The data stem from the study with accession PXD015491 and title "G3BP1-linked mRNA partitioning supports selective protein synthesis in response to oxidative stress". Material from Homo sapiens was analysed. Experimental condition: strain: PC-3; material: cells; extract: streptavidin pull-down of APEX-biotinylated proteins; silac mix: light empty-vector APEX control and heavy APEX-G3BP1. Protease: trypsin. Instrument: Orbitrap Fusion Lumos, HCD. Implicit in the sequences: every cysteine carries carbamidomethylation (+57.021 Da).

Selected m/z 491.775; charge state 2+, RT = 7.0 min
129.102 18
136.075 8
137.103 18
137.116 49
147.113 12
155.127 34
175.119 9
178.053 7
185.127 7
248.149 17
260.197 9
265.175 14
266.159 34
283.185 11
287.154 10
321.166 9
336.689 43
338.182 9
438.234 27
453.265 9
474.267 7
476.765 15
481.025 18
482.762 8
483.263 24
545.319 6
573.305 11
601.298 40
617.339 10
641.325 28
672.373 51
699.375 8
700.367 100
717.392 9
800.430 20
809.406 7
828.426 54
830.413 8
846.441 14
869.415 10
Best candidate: VGR(+10.01)DYVQK(+8.01) [99%]
PTMs: a heavy SILAC label on R3 and a heavy SILAC label on K8 | Intensity explained: 62% | Bonds covered: 4 of 7 | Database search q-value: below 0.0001 | Residues the ladder does not order: V1-D4
Peak annotations: 700.367 [b6+], 828.426 [b7+], 672.373 [a6+], 137.116 [y1-H2O+], 601.298 [b5+], 266.159 [y2-NH3+], 155.127 [y1+], 438.234 [b4+], 483.263 [precursor-NH3++], 800.430 [a7+], 129.102 [a2+], 265.175 [y2-H2O+], 283.185 [y2+], 573.305 [a5+], 136.075 [immonium Y], 545.319 [y4+]